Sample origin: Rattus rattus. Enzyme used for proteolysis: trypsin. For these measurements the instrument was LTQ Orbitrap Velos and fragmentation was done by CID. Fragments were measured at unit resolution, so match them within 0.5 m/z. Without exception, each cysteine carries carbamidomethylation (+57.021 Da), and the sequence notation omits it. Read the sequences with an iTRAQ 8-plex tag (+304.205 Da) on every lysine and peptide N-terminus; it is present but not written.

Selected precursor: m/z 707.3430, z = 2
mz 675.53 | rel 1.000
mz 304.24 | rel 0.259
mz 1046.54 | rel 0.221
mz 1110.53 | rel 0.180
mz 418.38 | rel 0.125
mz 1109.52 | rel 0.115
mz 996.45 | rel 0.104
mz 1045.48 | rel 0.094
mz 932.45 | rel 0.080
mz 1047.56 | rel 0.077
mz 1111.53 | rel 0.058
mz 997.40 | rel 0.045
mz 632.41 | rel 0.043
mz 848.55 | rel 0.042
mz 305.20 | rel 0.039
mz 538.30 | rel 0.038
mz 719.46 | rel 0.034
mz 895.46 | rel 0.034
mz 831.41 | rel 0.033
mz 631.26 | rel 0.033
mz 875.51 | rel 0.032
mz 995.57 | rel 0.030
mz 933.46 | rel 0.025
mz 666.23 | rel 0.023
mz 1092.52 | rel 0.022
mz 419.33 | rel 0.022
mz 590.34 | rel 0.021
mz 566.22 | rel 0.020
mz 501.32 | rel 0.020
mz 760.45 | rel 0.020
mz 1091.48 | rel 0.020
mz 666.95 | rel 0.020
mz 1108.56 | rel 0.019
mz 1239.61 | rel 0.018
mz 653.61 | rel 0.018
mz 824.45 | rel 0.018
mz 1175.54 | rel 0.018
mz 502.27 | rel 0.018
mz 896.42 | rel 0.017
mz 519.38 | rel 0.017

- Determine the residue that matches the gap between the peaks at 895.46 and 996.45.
  Gap 100.99: threonine (T), residue mass 101.05.

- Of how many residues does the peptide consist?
  The peptide is 9 residues long.

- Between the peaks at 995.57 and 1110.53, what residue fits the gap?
  Subtraction gives 114.96, which matches the residue mass of aspartate (D) (115.03).

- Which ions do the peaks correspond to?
  y2 +ER: 304.24
y4 +M[+15.9949]D: 566.22
y7 +AEE: 895.46
y8 +T: 996.45
b1 +L: 418.38
b2 +T: 519.38
b3 +A: 590.34
b4 +E: 719.46
b5 +E: 848.55
b6 +M[+15.9949]: 995.57
b7 +D: 1110.53
b8 +E: 1239.61
b7-18: 1092.52
y7 iso1: 896.42
y8 iso1: 997.40
b7 iso1: 1111.53

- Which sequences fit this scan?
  {"LTAEEM[+15.9949]DER": "99%"}

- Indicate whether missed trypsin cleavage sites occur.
  It has none.